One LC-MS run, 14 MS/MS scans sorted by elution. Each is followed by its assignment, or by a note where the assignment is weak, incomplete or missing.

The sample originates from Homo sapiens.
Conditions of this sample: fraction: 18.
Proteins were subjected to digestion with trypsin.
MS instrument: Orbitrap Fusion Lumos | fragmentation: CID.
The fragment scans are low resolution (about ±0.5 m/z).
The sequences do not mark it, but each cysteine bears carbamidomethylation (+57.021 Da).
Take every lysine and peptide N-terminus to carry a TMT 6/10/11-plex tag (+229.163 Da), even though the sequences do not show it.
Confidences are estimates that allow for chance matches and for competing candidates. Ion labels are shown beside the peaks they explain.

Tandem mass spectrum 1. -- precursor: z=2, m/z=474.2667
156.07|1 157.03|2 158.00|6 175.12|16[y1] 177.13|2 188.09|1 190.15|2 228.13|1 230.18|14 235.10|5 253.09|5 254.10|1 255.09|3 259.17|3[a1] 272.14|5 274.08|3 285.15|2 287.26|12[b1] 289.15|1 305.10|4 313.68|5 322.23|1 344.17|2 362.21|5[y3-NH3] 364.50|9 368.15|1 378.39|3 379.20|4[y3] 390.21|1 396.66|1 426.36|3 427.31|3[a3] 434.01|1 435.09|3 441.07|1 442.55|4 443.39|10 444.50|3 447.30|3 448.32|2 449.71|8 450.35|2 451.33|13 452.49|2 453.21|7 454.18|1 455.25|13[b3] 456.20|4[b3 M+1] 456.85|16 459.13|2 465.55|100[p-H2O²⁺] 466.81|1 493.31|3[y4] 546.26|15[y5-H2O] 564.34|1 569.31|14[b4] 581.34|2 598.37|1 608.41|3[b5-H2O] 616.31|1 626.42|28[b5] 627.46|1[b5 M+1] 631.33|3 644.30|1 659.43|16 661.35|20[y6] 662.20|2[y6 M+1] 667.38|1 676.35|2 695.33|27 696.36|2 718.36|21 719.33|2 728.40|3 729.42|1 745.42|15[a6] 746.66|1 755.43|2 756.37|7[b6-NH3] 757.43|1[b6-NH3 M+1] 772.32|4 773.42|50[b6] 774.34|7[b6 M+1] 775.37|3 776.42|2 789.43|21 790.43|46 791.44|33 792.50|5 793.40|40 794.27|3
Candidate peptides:
#1 GPANGFR (0.99)
Theoretical neutral mass: 946.5188 Da | Bond coverage: 5 of 6 | Protein: Caprin-1 (CAPRIN1, Q14444) | Observed mass: 946.519 Da | Order taken from the database: P2-A3

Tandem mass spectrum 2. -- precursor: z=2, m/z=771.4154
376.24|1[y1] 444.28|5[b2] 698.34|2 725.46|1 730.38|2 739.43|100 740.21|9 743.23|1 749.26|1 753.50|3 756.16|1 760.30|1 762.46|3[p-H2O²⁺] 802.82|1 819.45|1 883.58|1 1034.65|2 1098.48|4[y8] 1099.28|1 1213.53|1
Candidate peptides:
#1 VDQSTTSM(ox)AK (0.90)
Theoretical neutral mass: 1540.8173 Da | Bond coverage: 2 of 9 | Protein: Inhibitor of nuclear factor kappa-B kinase-interacting protein (IKBIP, Q70UQ0) | Observed mass: 1540.816 Da | Order taken from the database: V1-D2, Q3-A9

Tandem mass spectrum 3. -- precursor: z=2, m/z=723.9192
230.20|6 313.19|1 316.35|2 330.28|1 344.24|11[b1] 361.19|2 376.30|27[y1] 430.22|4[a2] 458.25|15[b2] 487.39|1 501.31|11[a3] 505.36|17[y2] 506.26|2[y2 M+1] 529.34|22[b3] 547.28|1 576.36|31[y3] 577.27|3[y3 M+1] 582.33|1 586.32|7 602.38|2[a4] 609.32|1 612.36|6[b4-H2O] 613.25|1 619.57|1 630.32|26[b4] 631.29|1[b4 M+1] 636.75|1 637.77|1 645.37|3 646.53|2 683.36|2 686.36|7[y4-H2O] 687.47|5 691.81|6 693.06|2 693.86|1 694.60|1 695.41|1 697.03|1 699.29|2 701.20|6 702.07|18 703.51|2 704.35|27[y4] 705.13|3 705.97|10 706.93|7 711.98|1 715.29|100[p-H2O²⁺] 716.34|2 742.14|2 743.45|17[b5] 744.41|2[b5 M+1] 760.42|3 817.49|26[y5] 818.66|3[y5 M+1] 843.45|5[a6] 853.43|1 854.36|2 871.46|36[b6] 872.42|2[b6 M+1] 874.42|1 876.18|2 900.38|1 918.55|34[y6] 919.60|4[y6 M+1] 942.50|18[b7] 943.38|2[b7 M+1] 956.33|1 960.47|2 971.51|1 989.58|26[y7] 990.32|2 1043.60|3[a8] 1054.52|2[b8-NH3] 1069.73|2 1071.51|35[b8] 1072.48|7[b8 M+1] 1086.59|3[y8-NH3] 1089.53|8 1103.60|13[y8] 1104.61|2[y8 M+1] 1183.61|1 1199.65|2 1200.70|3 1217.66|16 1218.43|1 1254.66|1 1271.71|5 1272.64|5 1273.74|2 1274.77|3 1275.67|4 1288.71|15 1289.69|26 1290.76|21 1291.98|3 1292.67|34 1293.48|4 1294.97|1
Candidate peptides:
#1 NNATLQAEK (0.99)
Theoretical neutral mass: 1445.8244 Da | Bond coverage: 8 of 8 | Protein: Girdin (CCDC88A, Q3V6T2) | Observed mass: 1445.824 Da | Order taken from the database: none

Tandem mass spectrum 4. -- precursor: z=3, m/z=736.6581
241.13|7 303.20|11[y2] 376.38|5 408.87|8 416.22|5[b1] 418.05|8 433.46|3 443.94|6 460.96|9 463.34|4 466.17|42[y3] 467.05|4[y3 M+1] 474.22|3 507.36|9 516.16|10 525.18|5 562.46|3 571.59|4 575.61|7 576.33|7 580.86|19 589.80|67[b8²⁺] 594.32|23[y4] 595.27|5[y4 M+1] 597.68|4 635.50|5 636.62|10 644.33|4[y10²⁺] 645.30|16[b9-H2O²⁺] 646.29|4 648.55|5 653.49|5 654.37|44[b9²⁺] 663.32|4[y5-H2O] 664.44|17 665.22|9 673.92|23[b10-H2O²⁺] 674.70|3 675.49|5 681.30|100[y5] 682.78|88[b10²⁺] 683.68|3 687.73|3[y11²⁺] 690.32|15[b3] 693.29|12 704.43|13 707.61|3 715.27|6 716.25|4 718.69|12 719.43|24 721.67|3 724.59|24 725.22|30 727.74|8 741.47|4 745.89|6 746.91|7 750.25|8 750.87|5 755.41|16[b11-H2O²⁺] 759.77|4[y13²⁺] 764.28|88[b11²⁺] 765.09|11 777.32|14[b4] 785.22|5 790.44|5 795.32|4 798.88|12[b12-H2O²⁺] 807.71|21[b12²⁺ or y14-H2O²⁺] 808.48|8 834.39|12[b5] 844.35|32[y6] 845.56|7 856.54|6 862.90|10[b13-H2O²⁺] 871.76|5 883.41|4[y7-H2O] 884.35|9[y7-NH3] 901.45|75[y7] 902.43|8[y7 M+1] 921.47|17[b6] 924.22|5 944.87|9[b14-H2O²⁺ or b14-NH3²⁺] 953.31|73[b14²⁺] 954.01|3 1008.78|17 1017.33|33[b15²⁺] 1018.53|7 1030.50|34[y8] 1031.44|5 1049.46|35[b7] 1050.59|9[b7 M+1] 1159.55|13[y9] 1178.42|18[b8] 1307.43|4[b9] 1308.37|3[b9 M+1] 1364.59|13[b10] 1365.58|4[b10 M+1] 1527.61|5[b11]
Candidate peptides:
#1 WCNSGSQEEGYSQYQR (0.99)
Theoretical neutral mass: 2206.9541 Da | Bond coverage: 14 of 15 | Protein: THO complex subunit 7 (THOC7, Q6I9Y2) | Observed mass: 2206.952 Da | Order taken from the database: C2-N3

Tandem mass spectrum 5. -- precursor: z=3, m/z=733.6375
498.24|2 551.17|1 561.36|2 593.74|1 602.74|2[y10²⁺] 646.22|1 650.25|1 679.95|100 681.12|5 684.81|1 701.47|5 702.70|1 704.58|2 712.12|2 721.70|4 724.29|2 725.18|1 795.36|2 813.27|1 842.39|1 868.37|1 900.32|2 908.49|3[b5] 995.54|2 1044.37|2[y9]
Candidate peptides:
#1 YLECISCGSSDM(ox)SCER (0.90)
Theoretical neutral mass: 2197.8951 Da | Bond coverage: 3 of 15 | Protein: Urokinase plasminogen activator surface receptor (PLAUR, Q03405) | Observed mass: 2197.891 Da | Order taken from the database: Y1-I5, G8-R16

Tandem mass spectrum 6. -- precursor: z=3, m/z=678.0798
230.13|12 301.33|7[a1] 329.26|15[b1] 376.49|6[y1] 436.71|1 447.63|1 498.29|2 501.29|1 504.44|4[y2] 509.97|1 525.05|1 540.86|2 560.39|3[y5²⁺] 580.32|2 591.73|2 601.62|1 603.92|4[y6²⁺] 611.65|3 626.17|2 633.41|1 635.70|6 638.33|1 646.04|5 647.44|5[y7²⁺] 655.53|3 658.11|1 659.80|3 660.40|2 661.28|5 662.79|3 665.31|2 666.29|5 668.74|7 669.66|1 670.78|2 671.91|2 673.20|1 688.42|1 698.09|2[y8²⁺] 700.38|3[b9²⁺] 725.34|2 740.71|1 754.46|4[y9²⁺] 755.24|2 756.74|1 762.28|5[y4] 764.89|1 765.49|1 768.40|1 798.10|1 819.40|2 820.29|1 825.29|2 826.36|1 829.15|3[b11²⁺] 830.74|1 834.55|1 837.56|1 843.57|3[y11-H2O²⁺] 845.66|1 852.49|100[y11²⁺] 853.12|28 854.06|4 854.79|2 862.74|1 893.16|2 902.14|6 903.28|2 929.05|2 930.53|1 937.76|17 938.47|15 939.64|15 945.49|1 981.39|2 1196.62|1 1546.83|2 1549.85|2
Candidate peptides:
#1 VPVITSSKEEQK (0.99)
Theoretical neutral mass: 2031.2184 Da | Bond coverage: 10 of 11 | Protein: BTB/POZ domain-containing adapter for CUL3-mediated RhoA degradation protein 3 (KCTD10, Q9H3F6) | Observed mass: 2031.218 Da | Order taken from the database: P2-V3

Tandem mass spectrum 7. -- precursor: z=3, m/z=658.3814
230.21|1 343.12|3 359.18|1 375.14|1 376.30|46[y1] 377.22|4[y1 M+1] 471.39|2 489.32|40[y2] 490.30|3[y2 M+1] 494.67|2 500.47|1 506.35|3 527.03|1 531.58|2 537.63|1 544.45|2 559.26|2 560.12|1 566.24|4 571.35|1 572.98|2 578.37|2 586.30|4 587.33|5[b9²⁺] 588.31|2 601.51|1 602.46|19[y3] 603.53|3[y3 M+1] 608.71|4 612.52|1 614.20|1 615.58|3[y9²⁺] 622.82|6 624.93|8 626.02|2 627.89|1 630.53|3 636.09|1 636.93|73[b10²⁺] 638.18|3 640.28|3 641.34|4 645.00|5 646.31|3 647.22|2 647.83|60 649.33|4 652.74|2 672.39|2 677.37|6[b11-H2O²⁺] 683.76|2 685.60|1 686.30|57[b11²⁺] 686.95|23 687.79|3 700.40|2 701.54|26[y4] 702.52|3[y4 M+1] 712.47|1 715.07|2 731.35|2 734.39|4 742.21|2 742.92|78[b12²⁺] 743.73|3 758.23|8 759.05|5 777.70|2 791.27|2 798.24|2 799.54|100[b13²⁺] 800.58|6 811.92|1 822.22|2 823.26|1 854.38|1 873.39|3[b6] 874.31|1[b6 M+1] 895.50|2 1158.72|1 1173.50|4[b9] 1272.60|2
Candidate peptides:
#1 TEVQGEDGQVVLIK (0.99)
Theoretical neutral mass: 1972.1247 Da | Bond coverage: 7 of 13 | Protein: DNA-directed RNA polymerase III subunit RPC4 (POLR3D, P05423) | Observed mass: 1972.122 Da | Order taken from the database: T1-G5, D7-Q9

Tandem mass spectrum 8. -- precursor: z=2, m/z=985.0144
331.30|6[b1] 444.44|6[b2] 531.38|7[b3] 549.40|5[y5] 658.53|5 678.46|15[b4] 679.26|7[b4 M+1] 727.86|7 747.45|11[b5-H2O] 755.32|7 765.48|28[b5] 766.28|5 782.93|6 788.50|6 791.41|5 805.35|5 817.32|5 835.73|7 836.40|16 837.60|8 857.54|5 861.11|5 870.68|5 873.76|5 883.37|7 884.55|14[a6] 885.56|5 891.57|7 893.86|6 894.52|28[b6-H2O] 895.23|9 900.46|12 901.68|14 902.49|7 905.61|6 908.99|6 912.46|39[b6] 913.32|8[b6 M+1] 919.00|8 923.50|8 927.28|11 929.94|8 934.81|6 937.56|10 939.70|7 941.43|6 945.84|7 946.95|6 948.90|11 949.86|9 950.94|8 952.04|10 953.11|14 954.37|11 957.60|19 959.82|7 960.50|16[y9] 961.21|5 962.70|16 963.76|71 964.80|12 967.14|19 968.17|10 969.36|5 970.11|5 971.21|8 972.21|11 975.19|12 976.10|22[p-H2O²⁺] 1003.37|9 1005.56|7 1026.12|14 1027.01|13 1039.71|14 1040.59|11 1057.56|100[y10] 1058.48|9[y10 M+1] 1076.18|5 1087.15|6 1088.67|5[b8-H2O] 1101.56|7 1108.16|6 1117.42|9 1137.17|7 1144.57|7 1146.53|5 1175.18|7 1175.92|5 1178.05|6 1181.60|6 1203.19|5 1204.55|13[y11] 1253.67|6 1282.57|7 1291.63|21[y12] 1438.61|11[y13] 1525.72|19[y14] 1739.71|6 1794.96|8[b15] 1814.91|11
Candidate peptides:
#1 TLSFSFPPNTVTGSER (0.99)
Theoretical neutral mass: 1968.0155 Da | Bond coverage: 9 of 15 | Protein: CD109 antigen (CD109, Q6YHK3) | Observed mass: 1968.014 Da | Order taken from the database: P8-V11, T12-E15

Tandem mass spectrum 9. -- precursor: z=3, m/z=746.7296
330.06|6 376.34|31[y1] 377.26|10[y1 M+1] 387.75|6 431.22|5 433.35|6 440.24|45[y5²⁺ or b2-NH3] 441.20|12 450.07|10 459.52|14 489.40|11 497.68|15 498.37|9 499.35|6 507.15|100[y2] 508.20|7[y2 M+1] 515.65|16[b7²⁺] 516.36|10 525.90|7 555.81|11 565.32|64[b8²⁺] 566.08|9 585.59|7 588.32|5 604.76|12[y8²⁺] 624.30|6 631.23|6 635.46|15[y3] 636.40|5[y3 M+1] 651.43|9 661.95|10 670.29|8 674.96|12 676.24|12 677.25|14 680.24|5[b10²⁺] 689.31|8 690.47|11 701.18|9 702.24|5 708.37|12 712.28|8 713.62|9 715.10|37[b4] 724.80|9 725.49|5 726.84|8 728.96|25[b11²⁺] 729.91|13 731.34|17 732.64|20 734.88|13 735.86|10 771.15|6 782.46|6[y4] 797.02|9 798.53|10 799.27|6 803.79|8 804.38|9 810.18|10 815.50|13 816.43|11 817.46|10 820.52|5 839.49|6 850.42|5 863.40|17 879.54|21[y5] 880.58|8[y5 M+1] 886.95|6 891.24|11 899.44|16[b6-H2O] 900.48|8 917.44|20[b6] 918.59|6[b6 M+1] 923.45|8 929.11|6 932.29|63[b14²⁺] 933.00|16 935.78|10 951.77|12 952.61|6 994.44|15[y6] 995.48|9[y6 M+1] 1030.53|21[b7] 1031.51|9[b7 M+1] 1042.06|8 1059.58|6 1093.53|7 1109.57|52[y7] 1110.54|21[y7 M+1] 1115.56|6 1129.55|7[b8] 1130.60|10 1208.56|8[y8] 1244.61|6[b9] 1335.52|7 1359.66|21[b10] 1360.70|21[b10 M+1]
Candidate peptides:
#1 VQEETTLVDDPFQMK (0.99)
Theoretical neutral mass: 2237.1655 Da | Bond coverage: 10 of 14 | Protein: Splicing factor C9orf78 (C9orf78, Q9NZ63) | Observed mass: 2237.167 Da | Order taken from the database: V1-E4

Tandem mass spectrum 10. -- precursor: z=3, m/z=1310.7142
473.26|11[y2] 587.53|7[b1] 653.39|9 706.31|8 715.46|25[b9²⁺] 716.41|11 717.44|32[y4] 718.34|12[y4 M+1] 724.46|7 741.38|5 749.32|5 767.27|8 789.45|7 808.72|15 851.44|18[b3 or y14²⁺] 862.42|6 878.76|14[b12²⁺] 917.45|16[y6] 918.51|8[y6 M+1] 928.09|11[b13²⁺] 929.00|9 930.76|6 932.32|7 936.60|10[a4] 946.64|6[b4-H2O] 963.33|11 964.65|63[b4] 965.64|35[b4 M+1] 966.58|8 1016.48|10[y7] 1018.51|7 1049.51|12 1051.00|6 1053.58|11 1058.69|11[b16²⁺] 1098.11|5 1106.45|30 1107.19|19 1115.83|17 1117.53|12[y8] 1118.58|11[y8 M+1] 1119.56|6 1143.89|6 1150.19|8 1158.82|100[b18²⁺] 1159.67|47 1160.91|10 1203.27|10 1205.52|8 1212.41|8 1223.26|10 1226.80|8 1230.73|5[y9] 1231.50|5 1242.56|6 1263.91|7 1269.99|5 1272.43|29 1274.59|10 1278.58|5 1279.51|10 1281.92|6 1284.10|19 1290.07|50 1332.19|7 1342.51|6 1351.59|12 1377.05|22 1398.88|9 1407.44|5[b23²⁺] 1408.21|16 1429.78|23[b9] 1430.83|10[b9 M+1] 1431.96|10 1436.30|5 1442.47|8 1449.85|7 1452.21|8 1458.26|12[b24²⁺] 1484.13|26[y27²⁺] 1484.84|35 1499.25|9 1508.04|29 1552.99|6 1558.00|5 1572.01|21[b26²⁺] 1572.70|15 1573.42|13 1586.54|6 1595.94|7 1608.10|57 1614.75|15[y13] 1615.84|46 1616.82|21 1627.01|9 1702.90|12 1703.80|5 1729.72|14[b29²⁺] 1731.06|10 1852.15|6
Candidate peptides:
#1 KYTLPPGVDPTQVSSSLSPEGTLTVEAPM(ox)PK (0.99)
Theoretical neutral mass: 3929.1316 Da | Bond coverage: 14 of 30 | Protein: Heat shock protein beta-1 (HSPB1, P04792) | Observed mass: 3929.121 Da | Order taken from the database: Y2-L4, P5-D9, P10-Q12, L17-S18, P19-T22, P28-M29, P30-K31

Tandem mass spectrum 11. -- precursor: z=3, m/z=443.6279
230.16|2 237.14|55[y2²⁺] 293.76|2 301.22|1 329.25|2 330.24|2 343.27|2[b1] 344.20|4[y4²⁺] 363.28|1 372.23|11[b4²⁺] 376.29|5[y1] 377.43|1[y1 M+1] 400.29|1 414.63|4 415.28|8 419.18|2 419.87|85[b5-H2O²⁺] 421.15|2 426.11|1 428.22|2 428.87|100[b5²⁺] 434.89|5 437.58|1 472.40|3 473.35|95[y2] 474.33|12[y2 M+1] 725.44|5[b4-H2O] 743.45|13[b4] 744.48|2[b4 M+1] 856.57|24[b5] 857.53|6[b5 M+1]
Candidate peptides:
#1 LLWTIPK (0.99)
Theoretical neutral mass: 1327.8633 Da | Bond coverage: 5 of 6 | Protein: Rho GTPase-activating protein 18 (ARHGAP18, Q8N392) | Observed mass: 1327.862 Da | Order taken from the database: L2-W3

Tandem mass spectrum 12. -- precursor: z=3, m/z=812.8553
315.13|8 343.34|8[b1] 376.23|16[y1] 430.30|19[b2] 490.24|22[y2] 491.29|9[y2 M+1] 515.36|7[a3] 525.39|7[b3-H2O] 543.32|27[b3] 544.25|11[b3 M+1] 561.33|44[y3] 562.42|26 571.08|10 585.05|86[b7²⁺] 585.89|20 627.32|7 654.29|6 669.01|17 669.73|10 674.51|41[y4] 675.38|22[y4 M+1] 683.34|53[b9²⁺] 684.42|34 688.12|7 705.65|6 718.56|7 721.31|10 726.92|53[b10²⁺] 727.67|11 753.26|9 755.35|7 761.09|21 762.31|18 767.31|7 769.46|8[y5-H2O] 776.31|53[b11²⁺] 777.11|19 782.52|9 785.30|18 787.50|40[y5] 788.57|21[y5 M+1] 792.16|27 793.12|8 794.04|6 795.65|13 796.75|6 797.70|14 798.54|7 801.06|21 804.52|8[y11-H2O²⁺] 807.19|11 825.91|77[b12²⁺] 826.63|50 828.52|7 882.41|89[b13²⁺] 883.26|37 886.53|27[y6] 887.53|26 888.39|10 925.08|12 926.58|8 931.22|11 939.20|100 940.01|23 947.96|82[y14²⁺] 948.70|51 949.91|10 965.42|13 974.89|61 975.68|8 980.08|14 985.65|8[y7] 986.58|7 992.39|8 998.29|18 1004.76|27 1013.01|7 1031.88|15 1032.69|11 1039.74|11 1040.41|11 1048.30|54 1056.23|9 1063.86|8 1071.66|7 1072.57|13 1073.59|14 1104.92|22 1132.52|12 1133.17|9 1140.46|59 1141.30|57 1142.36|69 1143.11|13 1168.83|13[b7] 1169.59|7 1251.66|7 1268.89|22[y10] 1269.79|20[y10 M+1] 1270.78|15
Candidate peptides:
#1 LSLPNGKPVSVVLLANK (0.99)
Theoretical neutral mass: 2435.5448 Da | Bond coverage: 12 of 16 | Protein: Ras-related protein Rab-38 (RAB38, P57729) | Observed mass: 2435.544 Da | Order taken from the database: P4-K7, P8-V9

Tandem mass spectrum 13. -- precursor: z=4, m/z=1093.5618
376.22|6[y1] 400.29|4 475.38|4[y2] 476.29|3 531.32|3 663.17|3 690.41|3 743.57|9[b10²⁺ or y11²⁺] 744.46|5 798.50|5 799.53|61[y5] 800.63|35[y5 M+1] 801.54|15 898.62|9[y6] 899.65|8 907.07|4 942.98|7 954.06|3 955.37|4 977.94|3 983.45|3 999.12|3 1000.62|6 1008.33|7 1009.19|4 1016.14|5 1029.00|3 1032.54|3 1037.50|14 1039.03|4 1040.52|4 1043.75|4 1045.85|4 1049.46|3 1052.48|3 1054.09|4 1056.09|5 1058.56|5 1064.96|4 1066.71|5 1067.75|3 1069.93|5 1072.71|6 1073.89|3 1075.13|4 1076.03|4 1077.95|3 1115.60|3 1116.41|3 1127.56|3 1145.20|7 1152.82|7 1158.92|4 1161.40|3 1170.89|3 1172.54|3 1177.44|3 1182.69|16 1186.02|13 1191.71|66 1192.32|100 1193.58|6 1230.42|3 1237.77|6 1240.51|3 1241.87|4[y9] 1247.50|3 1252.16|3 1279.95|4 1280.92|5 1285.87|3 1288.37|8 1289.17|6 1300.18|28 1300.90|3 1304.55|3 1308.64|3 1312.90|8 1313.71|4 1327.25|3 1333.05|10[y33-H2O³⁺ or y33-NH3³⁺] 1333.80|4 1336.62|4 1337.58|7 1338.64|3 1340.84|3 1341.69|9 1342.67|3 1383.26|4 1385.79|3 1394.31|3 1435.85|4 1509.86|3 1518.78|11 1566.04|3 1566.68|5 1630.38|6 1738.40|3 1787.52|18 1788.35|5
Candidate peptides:
#1 QTRPVQSWLCDPDAM(ox)EQGETPLTMLQSQVPNIVK (0.65)
#2 QTRPVQSWLCDPDAMEQGETPLTM(ox)LQSQVPNIVK (0.20)
Protein: Cullin-associated NEDD8-dissociated protein 1 (CAND1, Q86VP6) | Observed mass: 4370.218 Da

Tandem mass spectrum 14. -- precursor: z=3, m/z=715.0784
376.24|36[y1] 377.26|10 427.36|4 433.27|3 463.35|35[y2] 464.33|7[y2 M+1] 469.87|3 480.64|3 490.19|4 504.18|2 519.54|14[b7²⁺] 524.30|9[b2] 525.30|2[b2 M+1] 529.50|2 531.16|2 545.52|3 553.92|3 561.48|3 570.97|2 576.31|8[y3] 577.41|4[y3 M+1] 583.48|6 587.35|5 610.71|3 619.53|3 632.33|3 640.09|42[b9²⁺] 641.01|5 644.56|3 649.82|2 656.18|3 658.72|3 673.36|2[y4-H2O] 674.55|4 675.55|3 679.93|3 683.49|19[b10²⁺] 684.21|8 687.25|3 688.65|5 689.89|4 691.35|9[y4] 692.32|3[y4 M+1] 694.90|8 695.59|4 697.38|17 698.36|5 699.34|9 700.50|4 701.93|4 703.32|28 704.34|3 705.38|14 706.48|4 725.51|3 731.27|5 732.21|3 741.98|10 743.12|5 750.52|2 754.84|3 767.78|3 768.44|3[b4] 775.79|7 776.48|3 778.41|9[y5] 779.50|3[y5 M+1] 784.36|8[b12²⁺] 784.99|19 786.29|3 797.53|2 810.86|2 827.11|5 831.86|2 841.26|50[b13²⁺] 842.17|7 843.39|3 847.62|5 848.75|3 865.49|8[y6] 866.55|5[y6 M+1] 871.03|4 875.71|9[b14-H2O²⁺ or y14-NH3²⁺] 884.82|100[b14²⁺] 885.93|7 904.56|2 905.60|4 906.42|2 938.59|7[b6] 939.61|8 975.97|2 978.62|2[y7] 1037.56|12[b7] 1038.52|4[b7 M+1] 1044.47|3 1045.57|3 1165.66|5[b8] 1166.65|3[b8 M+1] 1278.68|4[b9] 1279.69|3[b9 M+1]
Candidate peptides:
#1 FFPFGLVQLSSDLSK (0.99)
Theoretical neutral mass: 2142.2131 Da | Bond coverage: 11 of 14 | Protein: Sialate O-acetylesterase (SIAE, Q9HAT2) | Observed mass: 2142.213 Da | Order taken from the database: F1-F2, P3-F4, G5-L6